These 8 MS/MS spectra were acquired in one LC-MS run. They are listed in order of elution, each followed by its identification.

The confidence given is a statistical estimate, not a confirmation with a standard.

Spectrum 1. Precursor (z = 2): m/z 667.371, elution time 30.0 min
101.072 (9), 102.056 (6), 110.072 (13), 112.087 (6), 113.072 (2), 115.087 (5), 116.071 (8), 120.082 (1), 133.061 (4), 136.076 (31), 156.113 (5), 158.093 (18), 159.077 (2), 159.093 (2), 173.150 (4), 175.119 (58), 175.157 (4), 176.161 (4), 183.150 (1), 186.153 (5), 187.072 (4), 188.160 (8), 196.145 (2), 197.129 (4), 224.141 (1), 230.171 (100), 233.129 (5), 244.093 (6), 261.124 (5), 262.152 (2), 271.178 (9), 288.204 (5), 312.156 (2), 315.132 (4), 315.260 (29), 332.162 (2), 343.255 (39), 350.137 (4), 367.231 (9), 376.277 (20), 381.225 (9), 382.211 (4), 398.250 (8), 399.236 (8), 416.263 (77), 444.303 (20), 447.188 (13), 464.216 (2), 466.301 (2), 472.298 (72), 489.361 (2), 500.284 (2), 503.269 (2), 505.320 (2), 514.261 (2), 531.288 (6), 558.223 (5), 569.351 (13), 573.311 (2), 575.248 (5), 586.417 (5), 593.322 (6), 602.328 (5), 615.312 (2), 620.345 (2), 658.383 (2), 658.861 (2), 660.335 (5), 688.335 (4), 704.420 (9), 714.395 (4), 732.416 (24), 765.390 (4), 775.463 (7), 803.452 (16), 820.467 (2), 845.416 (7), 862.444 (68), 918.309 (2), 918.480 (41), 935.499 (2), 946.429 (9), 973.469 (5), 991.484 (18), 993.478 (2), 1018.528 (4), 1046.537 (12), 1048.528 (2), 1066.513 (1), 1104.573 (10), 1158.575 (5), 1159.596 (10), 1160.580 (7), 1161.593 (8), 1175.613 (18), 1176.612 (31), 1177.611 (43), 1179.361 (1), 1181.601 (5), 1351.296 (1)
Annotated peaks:
m/z 175.119: y1 +R
m/z 288.204: y2 +L
m/z 416.263: y3 +Q
m/z 531.288: y4 +D
m/z 602.328: y5 +A
m/z 765.390: y6 +Y
m/z 862.444: y7 +P
m/z 991.484: y8 +E
m/z 343.255: b1 +[TMT6plex]-L
m/z 472.298: b2 +E
m/z 569.351: b3 +P
m/z 732.416: b4 +Y
m/z 803.452: b5 +A
m/z 918.480: b6 +D
m/z 1046.537: b7 +Q
m/z 158.093: y1-NH3
m/z 271.178: y2-NH3
m/z 398.250: y3-H2O
m/z 399.236: y3-NH3
m/z 514.261: y4-NH3
m/z 845.416: y7-NH3
m/z 973.469: y8-H2O
m/z 315.260: a1
m/z 444.303: a2
m/z 704.420: a4
m/z 775.463: a5
m/z 658.861: precursor-NH3++
m/z 159.077: int AD-CO
m/z 187.072: int AD
m/z 233.129: int PY-CO
m/z 244.093: int DQ
m/z 261.124: int PY
m/z 315.132: int ADQ
m/z 332.162: int PYA
m/z 350.137: int YAD
m/z 447.188: int PYAD
m/z 575.248: int PYADQ
m/z 688.335: int PYADQL
m/z 101.072: imm. Q
m/z 102.056: imm. E
m/z 112.087: imm. R-NH3
m/z 136.076: imm. Y
m/z 230.171: cleaved tag
Candidate: [TMT6plex]-LEPYADQLR
Estimated confidence: 0.99
Cleavages seen: 8 of 8 | Neutral mass: 1332.727 Da | Order taken from the database: none

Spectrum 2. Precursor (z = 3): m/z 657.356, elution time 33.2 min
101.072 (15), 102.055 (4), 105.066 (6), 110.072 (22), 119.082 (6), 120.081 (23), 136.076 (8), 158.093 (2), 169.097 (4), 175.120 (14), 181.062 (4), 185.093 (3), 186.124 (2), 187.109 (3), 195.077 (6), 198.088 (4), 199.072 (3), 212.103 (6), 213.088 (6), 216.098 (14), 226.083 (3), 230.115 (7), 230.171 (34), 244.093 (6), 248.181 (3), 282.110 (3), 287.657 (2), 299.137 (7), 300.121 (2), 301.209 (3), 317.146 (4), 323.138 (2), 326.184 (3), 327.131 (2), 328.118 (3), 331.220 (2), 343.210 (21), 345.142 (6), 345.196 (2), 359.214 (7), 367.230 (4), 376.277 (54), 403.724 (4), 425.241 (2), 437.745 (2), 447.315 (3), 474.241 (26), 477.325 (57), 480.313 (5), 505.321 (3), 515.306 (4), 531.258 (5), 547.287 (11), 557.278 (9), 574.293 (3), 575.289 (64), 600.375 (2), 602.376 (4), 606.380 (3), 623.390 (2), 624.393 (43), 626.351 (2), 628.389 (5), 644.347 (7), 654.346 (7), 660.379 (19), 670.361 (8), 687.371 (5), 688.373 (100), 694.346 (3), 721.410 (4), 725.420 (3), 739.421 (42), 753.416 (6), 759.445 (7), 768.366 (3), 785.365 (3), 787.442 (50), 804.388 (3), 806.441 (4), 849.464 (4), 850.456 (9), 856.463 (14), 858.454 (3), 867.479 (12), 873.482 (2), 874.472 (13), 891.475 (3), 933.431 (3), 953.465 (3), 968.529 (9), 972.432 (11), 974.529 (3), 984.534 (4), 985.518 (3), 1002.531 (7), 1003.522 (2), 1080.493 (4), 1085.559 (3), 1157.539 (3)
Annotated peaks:
m/z 376.277: y1 +K[TMT6plex]
m/z 477.325: y2 +T
m/z 624.393: y3 +F
m/z 739.421: y4 +D
m/z 867.479: y5 +Q
m/z 968.529: y6 +T
m/z 359.214: b1 +[TMT6plex]-E
m/z 474.241: b2 +D
m/z 575.289: b3 +T
m/z 688.373: b4 +I
m/z 787.442: b5 +V
m/z 874.472: b6 +S
m/z 1002.531: b7 +Q
m/z 606.380: y3-H2O
m/z 721.410: y4-H2O
m/z 849.464: y5-H2O
m/z 850.456: y5-NH3
m/z 425.241: y5-H2O++
m/z 557.278: b3-H2O
m/z 670.361: b4-H2O
m/z 856.463: b6-H2O
m/z 331.220: a1
m/z 660.379: a4
m/z 759.445: a5
m/z 169.097: int VS-H2O
m/z 187.109: int VS
m/z 198.088: int SQ-H2O
m/z 212.103: int QT-H2O
m/z 216.098: int SQ
m/z 230.115: int QT
m/z 244.093: int QD
m/z 299.137: int SQT-H2O
m/z 317.146: int SQT
m/z 327.131: int TQD-H2O
m/z 345.142: int TQD
m/z 101.072: imm. Q
m/z 102.055: imm. E
m/z 120.081: imm. F
m/z 230.171: cleaved tag
Candidate: [TMT6plex]-EDTIVSQTQDFTK[TMT6plex]
Estimated confidence: 0.99
Cleavages seen: 12 of 12 | Neutral mass: 1969.046 Da | Order taken from the database: none
Likely co-fragmented peptide: [TMT6plex]-GYGFVHFETQEAAER (3+), giving y1 175.120, b4 654.346, b5 753.416, y7 804.388, y8 933.431, y9 1080.493

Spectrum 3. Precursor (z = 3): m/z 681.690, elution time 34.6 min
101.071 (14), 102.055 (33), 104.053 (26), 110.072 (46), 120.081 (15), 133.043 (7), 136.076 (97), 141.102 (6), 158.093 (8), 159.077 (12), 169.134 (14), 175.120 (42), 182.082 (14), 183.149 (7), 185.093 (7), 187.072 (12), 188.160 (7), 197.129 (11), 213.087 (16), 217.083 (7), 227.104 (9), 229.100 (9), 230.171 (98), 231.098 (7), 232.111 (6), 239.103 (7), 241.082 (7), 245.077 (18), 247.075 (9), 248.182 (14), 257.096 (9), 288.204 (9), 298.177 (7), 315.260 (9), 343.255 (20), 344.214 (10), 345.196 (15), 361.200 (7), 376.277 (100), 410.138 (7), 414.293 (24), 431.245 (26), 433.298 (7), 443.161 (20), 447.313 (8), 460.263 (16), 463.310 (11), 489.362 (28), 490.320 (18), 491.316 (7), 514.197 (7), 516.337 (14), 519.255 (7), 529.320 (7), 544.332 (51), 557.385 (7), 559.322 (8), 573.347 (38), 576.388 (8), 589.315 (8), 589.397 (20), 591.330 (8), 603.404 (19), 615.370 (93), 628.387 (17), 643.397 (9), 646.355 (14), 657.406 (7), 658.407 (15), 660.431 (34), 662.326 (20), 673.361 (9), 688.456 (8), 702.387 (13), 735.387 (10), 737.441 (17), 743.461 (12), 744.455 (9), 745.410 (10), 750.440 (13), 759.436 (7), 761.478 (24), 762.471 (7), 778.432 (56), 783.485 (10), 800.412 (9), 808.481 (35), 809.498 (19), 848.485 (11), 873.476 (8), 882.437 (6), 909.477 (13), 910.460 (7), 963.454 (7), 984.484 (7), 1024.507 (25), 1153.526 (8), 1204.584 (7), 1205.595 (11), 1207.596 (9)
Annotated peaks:
m/z 376.277: y1 +K[TMT6plex]
m/z 489.362: y2 +L
m/z 603.404: y3 +N
m/z 660.431: y4 +G
m/z 761.478: y5 +T
m/z 344.214: b1 +[TMT6plex]-N
m/z 431.245: b2 +S
m/z 544.332: b3 +I
m/z 615.370: b4 +A
m/z 778.432: b5 +Y
m/z 909.477: b6 +M
m/z 1024.507: b7 +D
m/z 643.397: y4-NH3
m/z 743.461: y5-H2O
m/z 744.455: y5-NH3
m/z 516.337: a3
m/z 750.440: a5
m/z 410.138: int YMD
m/z 102.055: imm. E
m/z 104.053: imm. M
m/z 136.076: imm. Y
m/z 230.171: cleaved tag
Candidate: [TMT6plex]-NSIAYMDEETGNLK[TMT6plex]
Estimated confidence: 0.99
Cleavages seen: 12 of 13 | Neutral mass: 2042.048 Da | Order taken from the database: none

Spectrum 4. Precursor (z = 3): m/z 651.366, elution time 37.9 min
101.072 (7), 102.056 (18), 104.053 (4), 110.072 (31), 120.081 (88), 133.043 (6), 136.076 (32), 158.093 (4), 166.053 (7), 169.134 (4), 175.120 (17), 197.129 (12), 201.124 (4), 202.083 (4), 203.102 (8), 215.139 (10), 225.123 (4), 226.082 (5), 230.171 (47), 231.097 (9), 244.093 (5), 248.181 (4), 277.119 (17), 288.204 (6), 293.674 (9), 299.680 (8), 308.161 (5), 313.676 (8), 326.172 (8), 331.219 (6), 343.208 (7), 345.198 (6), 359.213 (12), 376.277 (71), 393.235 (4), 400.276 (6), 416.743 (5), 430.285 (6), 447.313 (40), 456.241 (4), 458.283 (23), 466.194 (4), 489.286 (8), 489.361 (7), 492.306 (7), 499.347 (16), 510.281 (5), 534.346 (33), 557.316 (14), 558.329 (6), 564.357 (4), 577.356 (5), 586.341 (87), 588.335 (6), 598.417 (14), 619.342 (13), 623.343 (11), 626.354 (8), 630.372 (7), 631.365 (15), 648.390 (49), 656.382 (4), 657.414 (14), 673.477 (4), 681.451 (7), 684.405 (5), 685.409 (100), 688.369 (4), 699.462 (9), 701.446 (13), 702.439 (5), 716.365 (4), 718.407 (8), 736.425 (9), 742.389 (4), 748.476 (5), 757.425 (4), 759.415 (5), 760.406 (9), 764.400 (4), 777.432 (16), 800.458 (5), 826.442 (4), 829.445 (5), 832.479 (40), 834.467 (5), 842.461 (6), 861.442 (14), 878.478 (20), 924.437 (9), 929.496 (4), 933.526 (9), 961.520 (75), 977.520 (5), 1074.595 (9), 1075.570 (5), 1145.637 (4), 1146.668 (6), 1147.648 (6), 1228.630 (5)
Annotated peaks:
m/z 376.277: y1 +K[TMT6plex]
m/z 447.313: y2 +A
m/z 534.346: y3 +S
m/z 648.390: y4 +N
m/z 777.432: y5 +E
m/z 878.478: y6 +T
m/z 359.213: b1 +[TMT6plex]-E
m/z 458.283: b2 +V
m/z 586.341: b3 +Q
m/z 685.409: b4 +V
m/z 832.479: b5 +F
m/z 961.520: b6 +E
m/z 631.365: y4-NH3
m/z 759.415: y5-H2O
m/z 760.406: y5-NH3
m/z 331.219: a1
m/z 430.285: a2
m/z 657.414: a4
m/z 933.526: a6
m/z 197.129: int IT-H2O
m/z 202.083: int NS
m/z 203.102: int TE-CO
m/z 215.139: int IT
m/z 226.082: int EN-H2O
m/z 231.097: int TE
m/z 244.093: int EN
m/z 277.119: int FE
m/z 101.072: imm. Q
m/z 102.056: imm. E
m/z 120.081: imm. F
m/z 230.171: cleaved tag
Candidate: [TMT6plex]-EVQVFEITENSAK[TMT6plex]
Estimated confidence: 0.99
Cleavages seen: 12 of 12 | Neutral mass: 1951.076 Da | Order taken from the database: none

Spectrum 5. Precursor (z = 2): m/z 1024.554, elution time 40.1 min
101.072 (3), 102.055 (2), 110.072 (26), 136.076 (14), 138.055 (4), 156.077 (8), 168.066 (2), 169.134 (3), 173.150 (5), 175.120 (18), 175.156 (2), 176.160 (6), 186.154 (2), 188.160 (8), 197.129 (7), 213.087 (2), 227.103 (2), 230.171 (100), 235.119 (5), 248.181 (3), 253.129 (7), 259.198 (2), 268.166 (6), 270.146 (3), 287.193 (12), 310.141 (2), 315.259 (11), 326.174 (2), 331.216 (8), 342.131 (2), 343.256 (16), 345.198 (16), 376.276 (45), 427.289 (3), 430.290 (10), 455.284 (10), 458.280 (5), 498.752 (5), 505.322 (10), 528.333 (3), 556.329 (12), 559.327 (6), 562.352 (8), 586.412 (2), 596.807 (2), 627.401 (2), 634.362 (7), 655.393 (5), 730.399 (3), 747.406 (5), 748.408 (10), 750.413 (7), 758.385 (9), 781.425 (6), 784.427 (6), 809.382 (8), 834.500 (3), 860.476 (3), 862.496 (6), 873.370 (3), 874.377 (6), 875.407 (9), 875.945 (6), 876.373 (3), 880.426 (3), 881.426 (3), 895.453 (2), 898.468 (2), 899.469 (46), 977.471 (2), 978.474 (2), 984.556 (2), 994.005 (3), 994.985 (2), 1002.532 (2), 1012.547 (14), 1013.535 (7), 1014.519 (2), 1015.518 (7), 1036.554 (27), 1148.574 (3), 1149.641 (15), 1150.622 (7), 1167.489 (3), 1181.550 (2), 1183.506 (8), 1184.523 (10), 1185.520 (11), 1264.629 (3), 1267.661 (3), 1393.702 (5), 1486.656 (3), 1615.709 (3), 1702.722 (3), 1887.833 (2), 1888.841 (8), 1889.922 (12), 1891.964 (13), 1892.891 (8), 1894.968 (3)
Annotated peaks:
m/z 376.276: y1 +K[TMT6plex]
m/z 505.322: y2 +E
m/z 634.362: y3 +E
m/z 781.425: y4 +F
m/z 1036.554: y7 +PSA
m/z 1149.641: y8 +L
m/z 1393.702: y10 +ED
m/z 287.193: b1 +[TMT6plex]-G
m/z 455.284: b3 +PA
m/z 556.329: b4 +T
m/z 655.393: b5 +V
m/z 784.427: b6 +E
m/z 899.469: b7 +D
m/z 1012.547: b8 +L
m/z 1267.661: b11 +PSA
m/z 259.198: a1
m/z 427.289: a3
m/z 528.333: a4
m/z 627.401: a5
m/z 984.556: a8
m/z 270.146: int PAT
m/z 326.174: int DLP
m/z 102.055: imm. E
m/z 230.171: cleaved tag
Candidate: [TMT6plex]-GPATVEDLPSAFEEK[TMT6plex]
Estimated confidence: 0.99
Cleavages seen: 11 of 14 | Neutral mass: 2047.093 Da | Order taken from the database: P2-A3, P9-A11

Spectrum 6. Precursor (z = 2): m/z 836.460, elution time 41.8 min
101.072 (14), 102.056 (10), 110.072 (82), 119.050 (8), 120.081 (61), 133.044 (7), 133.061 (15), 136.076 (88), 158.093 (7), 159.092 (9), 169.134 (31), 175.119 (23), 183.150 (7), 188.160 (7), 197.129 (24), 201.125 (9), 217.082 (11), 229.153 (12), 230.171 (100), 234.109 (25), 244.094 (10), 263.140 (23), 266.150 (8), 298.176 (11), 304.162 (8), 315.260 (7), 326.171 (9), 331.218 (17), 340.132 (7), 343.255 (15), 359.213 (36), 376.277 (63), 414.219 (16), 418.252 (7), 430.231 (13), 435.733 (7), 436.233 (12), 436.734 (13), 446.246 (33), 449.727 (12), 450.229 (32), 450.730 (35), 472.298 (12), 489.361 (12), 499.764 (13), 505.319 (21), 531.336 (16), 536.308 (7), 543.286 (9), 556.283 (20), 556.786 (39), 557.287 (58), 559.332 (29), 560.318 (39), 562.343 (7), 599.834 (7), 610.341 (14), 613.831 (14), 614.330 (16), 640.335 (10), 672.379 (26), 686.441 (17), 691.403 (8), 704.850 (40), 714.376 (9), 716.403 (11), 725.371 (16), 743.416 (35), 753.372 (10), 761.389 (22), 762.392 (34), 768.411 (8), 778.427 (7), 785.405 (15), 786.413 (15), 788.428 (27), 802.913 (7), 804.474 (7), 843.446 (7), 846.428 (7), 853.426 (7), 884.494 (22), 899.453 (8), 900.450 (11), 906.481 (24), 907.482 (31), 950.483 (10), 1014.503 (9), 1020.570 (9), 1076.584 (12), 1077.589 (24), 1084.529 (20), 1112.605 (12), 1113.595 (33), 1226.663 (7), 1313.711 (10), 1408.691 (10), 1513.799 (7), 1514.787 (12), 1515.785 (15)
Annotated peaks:
m/z 175.119: y1 +R
m/z 560.318: y5
m/z 788.428: y7 +ID
m/z 1113.595: y10 +PID
m/z 1313.711: y12 +SL
m/z 359.213: b1 +[TMT6plex]-E
m/z 446.246: b2 +S
m/z 559.332: b3 +L
m/z 884.494: b6 +PID
m/z 1112.605: b8 +ID
m/z 158.093: y1-NH3
m/z 543.286: y5-NH3
m/z 499.764: y9-H2O++
m/z 331.218: a1
m/z 418.252: a2
m/z 531.336: a3
m/z 101.072: imm. Q
m/z 102.056: imm. E
m/z 230.171: cleaved tag
Candidate: [TMT6plex]-ESLPIDIDQLSGR
Estimated confidence: 0.99
Cleavages seen: 6 of 12 | Neutral mass: 1670.905 Da | Order taken from the database: P4-D6, I7-D8, Q9-G12

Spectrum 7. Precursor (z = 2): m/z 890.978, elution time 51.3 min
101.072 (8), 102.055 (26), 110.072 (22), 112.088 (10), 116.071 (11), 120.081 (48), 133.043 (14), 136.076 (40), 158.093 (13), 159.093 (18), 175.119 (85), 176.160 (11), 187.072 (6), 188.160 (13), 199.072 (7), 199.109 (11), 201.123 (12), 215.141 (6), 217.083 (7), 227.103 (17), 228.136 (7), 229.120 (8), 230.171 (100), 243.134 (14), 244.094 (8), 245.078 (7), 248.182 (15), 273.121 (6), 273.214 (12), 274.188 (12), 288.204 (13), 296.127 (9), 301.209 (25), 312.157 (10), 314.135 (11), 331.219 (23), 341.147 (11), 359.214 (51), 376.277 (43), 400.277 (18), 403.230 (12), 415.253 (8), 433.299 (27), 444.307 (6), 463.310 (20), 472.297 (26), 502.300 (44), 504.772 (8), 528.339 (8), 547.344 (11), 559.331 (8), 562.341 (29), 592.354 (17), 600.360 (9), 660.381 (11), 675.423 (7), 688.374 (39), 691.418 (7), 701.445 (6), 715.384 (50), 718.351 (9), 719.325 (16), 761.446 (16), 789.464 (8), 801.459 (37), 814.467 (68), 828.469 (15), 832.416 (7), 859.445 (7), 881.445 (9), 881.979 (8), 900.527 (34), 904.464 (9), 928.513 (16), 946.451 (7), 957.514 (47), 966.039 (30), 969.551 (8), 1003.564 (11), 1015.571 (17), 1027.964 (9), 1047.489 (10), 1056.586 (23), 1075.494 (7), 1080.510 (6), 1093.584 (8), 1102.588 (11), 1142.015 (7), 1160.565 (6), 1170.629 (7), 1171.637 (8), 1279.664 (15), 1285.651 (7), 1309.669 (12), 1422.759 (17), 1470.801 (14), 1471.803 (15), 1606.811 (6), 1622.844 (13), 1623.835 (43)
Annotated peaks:
m/z 175.119: y1 +R
m/z 403.230: y3 +LD
m/z 502.300: y4 +V
m/z 881.445: y7 +YTD
m/z 1093.584: y9 +LV
m/z 1309.669: y11 +SE
m/z 1422.759: y12 +L
m/z 359.214: b1 +[TMT6plex]-E
m/z 472.297: b2 +L
m/z 559.331: b3 +S
m/z 688.374: b4 +E
m/z 801.459: b5 +L
m/z 900.527: b6 +V
m/z 1279.664: b9 +YTD
m/z 158.093: y1-NH3
m/z 273.121: y2-NH3
m/z 331.219: a1
m/z 444.307: a2
m/z 660.381: a4
m/z 881.979: precursor-H2O++
m/z 102.055: imm. E
m/z 112.088: imm. R-NH3
m/z 136.076: imm. Y
m/z 230.171: cleaved tag
Candidate: [TMT6plex]-ELSELVYTDVLDR
Estimated confidence: 0.99
Cleavages seen: 9 of 12 | Neutral mass: 1779.941 Da | Order taken from the database: Y7-D9, L11-D12

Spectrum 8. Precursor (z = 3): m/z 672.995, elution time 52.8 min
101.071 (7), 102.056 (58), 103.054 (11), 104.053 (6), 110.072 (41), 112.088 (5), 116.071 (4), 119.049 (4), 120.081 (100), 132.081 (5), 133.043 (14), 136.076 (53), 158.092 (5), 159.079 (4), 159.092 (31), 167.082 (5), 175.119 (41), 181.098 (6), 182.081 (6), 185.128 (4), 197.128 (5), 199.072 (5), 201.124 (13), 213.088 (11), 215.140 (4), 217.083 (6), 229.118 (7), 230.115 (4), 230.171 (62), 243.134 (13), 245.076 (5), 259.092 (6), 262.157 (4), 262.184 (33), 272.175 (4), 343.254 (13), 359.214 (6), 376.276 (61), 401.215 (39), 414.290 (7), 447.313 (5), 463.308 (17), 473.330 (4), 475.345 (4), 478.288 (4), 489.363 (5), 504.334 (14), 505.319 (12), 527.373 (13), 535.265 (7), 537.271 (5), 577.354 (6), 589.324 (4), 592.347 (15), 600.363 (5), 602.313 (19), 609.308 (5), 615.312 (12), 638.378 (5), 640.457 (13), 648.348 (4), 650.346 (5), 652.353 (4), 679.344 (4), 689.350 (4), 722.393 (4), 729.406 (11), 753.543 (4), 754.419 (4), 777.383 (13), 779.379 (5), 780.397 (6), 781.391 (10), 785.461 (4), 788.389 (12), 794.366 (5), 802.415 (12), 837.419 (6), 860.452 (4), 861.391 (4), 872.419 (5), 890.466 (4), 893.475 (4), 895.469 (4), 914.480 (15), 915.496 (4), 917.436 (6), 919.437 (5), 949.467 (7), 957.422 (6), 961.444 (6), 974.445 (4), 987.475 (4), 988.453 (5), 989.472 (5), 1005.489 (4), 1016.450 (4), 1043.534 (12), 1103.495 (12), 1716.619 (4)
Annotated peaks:
m/z 175.119: y1 +R
m/z 401.215: y3 +PE
m/z 615.312: y5 +VD
m/z 914.480: y7 +WI
m/z 1043.534: y8 +E
m/z 602.313: b3 +[TMT6plex]-GWE
m/z 788.389: b4 +W
m/z 917.436: b5 +E
m/z 974.445: b6 +G
m/z 1103.495: b7 +E
m/z 158.092: y1-NH3
m/z 102.056: imm. E
m/z 112.088: imm. R-NH3
m/z 159.092: imm. W
m/z 230.171: cleaved tag
Candidate: [TMT6plex]-GWEWEGEWIVDPER
Estimated confidence: 0.99
Cleavages seen: 8 of 13 | Neutral mass: 2015.963 Da | Order taken from the database: G1-E3, W8-I9, V10-D11, P12-E13

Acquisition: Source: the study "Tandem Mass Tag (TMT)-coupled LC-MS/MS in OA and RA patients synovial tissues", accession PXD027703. Species of origin: Homo sapiens. Quantitative proteomics comparing synovial tissue from rheumatoid arthritis and osteoarthritis patients undergoing joint replacement. Patient samples were pooled into three groups per disease, TMT-labelled, combined into one multiplex and fractionated by high pH reversed phase; each run is one fraction of the mixed sample. Sample details: run type: fraction series; material: synovial tissue; mixed groups: rheumatoid arthritis pools and osteoarthritis pools; extract: high pH reversed-phase peptide fraction. The enzyme used for digestion was trypsin. The measurements used Q Exactive as the mass spectrometer and HCD for fragmentation.